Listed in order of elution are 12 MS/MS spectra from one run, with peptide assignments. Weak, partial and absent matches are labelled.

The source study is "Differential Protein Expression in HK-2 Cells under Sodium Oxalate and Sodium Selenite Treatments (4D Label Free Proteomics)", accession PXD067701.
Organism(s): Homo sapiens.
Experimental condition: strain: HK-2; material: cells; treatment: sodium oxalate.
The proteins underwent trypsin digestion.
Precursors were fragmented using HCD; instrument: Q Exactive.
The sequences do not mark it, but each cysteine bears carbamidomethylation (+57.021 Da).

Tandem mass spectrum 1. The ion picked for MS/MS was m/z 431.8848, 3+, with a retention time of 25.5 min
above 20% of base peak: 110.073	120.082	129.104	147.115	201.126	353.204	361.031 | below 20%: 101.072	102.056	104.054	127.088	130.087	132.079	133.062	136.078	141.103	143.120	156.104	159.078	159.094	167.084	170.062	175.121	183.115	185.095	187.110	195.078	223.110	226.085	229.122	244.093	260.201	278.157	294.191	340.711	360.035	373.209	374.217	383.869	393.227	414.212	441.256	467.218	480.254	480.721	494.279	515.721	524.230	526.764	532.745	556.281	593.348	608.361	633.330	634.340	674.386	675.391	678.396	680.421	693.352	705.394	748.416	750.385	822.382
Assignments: 175.121 (y1 +R) | 526.764 (y8(2+)) | 102.056 (Imm-E) | 110.073 (Imm-H) | 120.082 (Imm-F) | 136.078 (Imm-Y)
Potential peptides:
  SGPSYEFHLTR (prob. 25%)
  something unlisted (prob. 75%)

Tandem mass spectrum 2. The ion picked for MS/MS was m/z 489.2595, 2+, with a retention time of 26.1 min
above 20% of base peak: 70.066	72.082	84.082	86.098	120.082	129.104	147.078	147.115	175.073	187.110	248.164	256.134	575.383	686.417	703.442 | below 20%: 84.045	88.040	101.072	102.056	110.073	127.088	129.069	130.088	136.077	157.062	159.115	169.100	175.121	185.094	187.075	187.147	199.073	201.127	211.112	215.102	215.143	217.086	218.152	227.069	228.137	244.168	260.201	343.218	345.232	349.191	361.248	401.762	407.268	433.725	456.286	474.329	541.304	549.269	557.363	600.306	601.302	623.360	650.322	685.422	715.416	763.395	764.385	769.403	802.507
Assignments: 147.115 (y1 +K) | 218.152 (y2 +A) | 349.191 (y3 +M) | 549.269 (y5 +AE) | 650.322 (y6 +T) | 763.395 (y7 +I) | 215.102 (b2 +DV) | 129.104 (y1-H2O) | 130.088 (y1-NH3) | 201.127 (y2-NH3) | 88.040 (a1) | 187.110 (a2) | 72.082 (Imm-V) | 84.045 (Imm-E-H2O) | 84.082 (Imm-K-NH3) | 86.098 (Imm-L/I) | 102.056 (Imm-E)
Potential peptides:
  DVITAEMAK (prob. 75%)
  something unlisted (prob. 25%)

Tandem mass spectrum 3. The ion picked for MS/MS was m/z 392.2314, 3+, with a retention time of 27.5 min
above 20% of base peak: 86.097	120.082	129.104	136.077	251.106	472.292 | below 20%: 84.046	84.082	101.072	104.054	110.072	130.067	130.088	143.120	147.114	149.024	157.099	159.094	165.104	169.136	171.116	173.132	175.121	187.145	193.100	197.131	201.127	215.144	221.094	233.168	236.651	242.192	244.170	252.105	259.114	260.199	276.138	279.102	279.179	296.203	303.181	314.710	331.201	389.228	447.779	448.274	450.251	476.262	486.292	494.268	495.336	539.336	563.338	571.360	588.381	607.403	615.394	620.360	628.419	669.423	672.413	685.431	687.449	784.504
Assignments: 147.114 (y1 +K) | 244.170 (y2 +P) | 331.201 (y3 +S) | 494.268 (y4 +Y) | 171.116 (b2 +GL) | 495.336 (b5 +KPV) | 129.104 (y1-H2O) | 130.088 (y1-NH3) | 157.099 (y3-H2O(2+)) | 476.262 (y4-H2O) | 143.120 (a2) | 84.082 (Imm-K-NH3) | 86.097 (Imm-L/I) | 136.077 (Imm-Y) | 159.094 (Imm-W)
Potential peptides:
  GLKPVWYSPK (prob. 90%)
Modifications: none; Precursor error: +15.1 ppm; Matched intensity: 41%; From protein: Bifunctional glutamate/proline--tRNA ligase (EPRS1, P07814); Cleavage: one end was not made by the enzyme

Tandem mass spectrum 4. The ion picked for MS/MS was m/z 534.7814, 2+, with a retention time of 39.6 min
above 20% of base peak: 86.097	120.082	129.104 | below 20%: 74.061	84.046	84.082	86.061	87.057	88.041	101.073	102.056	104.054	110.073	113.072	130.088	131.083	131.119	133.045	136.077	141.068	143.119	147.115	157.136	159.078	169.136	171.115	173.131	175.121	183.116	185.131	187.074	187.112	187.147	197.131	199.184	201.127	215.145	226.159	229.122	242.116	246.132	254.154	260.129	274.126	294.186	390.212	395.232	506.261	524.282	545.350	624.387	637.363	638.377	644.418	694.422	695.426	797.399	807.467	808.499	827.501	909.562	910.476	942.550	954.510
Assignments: 147.115 (y1 +K) | 294.186 (y2 +F) | 395.232 (y3 +T) | 524.282 (y4 +E) | 637.363 (y5 +L) | 797.399 (y6 +C) | 910.476 (y7 +I) | 506.261 (y8(2+) +T) | 159.078 (b2 +GT) | 129.104 (y1-H2O) | 130.088 (y1-NH3) | 141.068 (b2-H2O) | 254.154 (b3-H2O) | 131.083 (a2) | 246.132 (int(IC-CO)) | 274.126 (int(IC)) | 74.061 (Imm-T) | 84.046 (Imm-E-H2O) | 84.082 (Imm-K-NH3) | 86.097 (Imm-L/I) | 102.056 (Imm-E) | 120.082 (Imm-F) | 133.045 (Imm-C(cam))
Potential peptides:
  GTICLETFK (prob. 99%)
Modifications: only the fixed ones; Precursor error: +15.1 ppm; Matched intensity: 65%; Cleavage: one end was not made by the enzyme

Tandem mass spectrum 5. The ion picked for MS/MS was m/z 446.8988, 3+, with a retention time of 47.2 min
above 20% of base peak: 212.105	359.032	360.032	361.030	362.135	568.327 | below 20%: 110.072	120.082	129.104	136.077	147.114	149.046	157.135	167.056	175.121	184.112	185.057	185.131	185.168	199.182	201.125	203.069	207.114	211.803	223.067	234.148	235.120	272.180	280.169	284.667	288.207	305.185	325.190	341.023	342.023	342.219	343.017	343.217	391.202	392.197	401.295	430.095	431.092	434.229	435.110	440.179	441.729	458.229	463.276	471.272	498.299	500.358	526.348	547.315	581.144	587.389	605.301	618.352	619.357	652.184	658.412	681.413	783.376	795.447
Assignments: nothing assigned
Potential peptides: no peptide assigned

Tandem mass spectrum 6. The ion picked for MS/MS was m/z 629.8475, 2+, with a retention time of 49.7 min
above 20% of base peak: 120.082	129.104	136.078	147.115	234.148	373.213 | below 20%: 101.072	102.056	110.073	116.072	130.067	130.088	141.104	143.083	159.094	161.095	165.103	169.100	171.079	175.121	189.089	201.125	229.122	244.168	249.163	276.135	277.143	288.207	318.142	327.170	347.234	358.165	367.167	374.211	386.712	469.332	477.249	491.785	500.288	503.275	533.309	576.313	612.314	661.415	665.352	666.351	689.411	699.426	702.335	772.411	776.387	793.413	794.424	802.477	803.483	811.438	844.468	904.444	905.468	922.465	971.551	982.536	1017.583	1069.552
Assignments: 147.115 (y1 +K) | 373.213 (y3 +PE) | 971.551 (y9) | 129.104 (y1-H2O) | 130.088 (y1-NH3) | 367.167 (b4-H2O) | 102.056 (a1) | 500.288 (int(PAFLA)) | 120.082 (Imm-F)
Potential peptides:
  EASPAFLAVPEK (prob. 30%)
  something unlisted (prob. 70%)

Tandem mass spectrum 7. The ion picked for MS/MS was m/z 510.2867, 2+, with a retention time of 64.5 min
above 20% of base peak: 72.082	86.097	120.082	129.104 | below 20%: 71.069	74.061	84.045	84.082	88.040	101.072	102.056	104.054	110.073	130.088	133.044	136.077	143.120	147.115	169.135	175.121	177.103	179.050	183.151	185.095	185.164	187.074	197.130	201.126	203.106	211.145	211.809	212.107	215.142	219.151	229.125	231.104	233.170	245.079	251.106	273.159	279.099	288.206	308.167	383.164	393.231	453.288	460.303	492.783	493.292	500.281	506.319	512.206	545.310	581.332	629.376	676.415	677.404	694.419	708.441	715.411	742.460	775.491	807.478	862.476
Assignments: 175.121 (y1 +R) | 393.231 (y3 +FA) | 506.319 (y4 +L) | 676.415 (y6 +GL) | 775.491 (y7 +V) | 245.079 (b2 +ED) | 383.164 (b4-H2O) | 102.056 (a1) | 72.082 (Imm-V) | 84.045 (Imm-E-H2O) | 86.097 (Imm-L/I) | 88.040 (Imm-D) | 120.082 (Imm-F)
Potential peptides:
  EDVGLLFAR (prob. 50%)
  something unlisted (prob. 50%)

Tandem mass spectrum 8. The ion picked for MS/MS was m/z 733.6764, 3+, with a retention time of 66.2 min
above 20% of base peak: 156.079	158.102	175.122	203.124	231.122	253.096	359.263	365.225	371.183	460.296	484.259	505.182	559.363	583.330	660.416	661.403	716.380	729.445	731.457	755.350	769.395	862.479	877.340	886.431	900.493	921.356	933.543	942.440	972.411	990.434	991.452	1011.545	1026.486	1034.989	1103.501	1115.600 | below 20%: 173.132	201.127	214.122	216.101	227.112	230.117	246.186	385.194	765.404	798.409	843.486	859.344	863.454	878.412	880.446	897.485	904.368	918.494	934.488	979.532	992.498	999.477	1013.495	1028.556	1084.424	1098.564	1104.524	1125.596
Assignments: 246.186 (y2 +VK) | 359.263 (y3 +L) | 729.445 (y6 +PCI) | 365.225 (y6(2+)) | 843.486 (y7 +N) | 900.493 (y8 +G) | 1028.556 (y9 +Q) | 1115.600 (y10 +S) | 505.182 (b5) | 921.356 (b9) | 1084.424 (b10 +Y) | 1011.545 (y9-NH3) | 1098.564 (y10-NH3) | 371.183 (int(PCI))
Potential peptides:
  SGMNDPDFGYSQGNPCILVK (prob. 90%)
Modifications: only the fixed ones; Precursor error: +13.7 ppm; Matched intensity: 24%; From protein: Sodium/potassium-transporting ATPase subunit beta-3 (ATP1B3, P54709); Cleavage: one end was not made by the enzyme

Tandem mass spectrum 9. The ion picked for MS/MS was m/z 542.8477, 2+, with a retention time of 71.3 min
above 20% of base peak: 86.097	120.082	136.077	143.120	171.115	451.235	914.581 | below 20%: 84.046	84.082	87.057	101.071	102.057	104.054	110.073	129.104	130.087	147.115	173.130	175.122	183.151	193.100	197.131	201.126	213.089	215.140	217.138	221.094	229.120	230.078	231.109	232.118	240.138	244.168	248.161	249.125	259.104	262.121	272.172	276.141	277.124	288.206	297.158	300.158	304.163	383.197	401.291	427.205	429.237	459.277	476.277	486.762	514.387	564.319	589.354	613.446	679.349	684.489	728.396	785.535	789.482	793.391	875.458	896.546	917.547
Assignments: 175.122 (y1 +R) | 288.206 (y2 +L) | 401.291 (y3 +L) | 514.387 (y4 +L) | 613.446 (y5 +V) | 684.489 (y6 +A) | 785.535 (y7 +T) | 914.581 (y8 +E) | 171.115 (b2 +AV) | 300.158 (b3 +E) | 383.197 (b4-H2O) | 143.120 (a2) | 84.046 (Imm-E-H2O) | 86.097 (Imm-L/I) | 102.057 (Imm-E)
Potential peptides:
  AVETAVLLLR (prob. 99%)
Modifications: none; Precursor error: +14.4 ppm; Matched intensity: 43%; From protein: T-complex protein 1 subunit gamma (CCT3, P49368); Cleavage: one end was not made by the enzyme

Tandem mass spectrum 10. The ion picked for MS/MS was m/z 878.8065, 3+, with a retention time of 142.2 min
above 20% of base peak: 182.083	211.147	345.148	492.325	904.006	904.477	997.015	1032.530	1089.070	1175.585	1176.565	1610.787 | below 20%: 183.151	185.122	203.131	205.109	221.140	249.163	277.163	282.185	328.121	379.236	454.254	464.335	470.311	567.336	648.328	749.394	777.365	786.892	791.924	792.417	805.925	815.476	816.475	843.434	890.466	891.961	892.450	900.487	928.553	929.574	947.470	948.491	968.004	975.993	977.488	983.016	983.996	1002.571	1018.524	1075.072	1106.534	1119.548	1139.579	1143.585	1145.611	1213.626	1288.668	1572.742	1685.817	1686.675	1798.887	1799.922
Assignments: 182.083 (y1 +Y) | 345.148 (y2 +Y) | 211.147 (b2 +LP) | 282.185 (b3 +A) | 379.236 (b4 +P) | 492.325 (b5 +L) | 1002.571 (b10) | 1610.787 (b16) | 805.925 (b16(2+)) | 997.015 (b19(2+) +PVW) | 1032.530 (b20(2+) +A) | 1089.070 (b21(2+) +L) | 1145.611 (b22(2+) +I) | 1119.548 (y20-H2O(2+)) | 183.151 (a2) | 567.336 (int(PVWAL))
Potential peptides:
  LPAPLPGLQDGEVEGHPVWALIYY (prob. 90%)
Modifications: none; Precursor error: +17.0 ppm; Matched intensity: 47%; From protein: Nuclear pore complex protein Nup93 (NUP93, Q8N1F7); Cleavage: one end was not made by the enzyme

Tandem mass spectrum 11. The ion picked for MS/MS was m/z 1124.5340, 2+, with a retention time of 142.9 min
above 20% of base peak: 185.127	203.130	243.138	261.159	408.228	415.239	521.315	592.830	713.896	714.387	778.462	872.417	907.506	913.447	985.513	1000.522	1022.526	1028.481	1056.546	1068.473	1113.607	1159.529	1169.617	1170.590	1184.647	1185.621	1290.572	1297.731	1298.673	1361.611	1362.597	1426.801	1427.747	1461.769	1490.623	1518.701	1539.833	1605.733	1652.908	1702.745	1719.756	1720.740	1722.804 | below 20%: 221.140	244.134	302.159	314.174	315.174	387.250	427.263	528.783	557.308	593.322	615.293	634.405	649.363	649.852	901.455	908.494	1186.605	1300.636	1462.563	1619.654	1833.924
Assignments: 913.447 (y7) | 1028.481 (y8 +D) | 1159.529 (y9 +M) | 1290.572 (y10 +M) | 1361.611 (y11 +A) | 1490.623 (y12 +E) | 1619.654 (y13 +E) | 1720.740 (y14 +T) | 415.239 (b4) | 1702.745 (y14-H2O)
Potential peptides:
  IPFGITEEAMMDFFNAQMR (prob. 90%)
Modifications: none; Precursor error: +16.5 ppm; Matched intensity: 13%; From protein: Splicing factor U2AF 65 kDa subunit (U2AF2, P26368); Cleavage: one end was not made by the enzyme

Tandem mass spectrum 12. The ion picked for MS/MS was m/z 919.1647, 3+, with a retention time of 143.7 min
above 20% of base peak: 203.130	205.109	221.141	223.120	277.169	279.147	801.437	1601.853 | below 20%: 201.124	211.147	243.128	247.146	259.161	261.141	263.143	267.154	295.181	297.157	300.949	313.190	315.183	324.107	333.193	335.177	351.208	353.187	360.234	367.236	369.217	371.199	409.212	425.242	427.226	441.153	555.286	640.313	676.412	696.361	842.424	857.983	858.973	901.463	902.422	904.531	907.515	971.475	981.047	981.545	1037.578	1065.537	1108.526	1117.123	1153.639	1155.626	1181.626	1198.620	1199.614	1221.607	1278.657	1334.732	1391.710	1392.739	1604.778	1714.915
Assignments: 842.424 (y7) | 971.475 (y8 +E) | 1108.526 (y9 +H) | 1221.607 (y10 +L) | 1278.657 (y11 +G) | 1391.710 (y12 +L) | 696.361 (y12(2+)) | 1601.853 (y14 +PL) | 801.437 (y14(2+)) | 1714.915 (y15 +L) | 857.983 (y15(2+)) | 907.515 (y16(2+) +V) | 981.047 (y17(2+) +F) | 1037.578 (y18(2+) +L) | 201.124 (b2 +TV) | 981.545 (y17(2+) iso1)
Potential peptides:
  TVYCSALFVLPLLGLHEAASFYQR (prob. 90%)
Modifications: only the fixed ones; Precursor error: +18.8 ppm; Matched intensity: 27%; From protein: Transmembrane protein 33 (TMEM33, P57088); Cleavage: one end was not made by the enzyme